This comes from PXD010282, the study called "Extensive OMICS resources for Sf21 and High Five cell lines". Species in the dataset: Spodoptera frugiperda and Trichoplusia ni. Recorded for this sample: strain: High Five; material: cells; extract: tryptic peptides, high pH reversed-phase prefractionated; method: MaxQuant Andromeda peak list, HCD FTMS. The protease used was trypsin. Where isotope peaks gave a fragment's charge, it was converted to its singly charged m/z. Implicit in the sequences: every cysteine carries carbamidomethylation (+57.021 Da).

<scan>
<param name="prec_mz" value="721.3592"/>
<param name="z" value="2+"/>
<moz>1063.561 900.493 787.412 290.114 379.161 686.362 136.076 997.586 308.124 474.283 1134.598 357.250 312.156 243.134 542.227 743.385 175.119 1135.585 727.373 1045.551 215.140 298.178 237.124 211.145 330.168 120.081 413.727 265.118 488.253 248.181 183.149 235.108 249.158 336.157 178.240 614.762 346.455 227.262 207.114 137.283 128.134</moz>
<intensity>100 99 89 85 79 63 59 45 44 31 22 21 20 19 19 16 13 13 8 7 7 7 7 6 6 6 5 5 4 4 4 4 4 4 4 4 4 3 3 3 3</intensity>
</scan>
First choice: (+43.01)-TYAYLTPDLWR - high
Monoisotopic mass: 1440.7038 Da; Precursor mass error: +0.1 ppm; Explained intensity: 76%; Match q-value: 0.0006
Matched peaks: y1 = 175.119 | y3 = 474.283 | y5 = 686.362 | y6 = 787.412 | y7 = 900.493 | y8 = 1063.561 | y9 = 1134.598 | b2 = 308.124 | b3 = 379.161 | b4 = 542.227 | y8-H2O = 1045.551 | b2-H2O = 290.114 | internal YA-CO = 207.114 | internal LT = 215.140 | internal YA = 235.108 | immonium Y = 136.076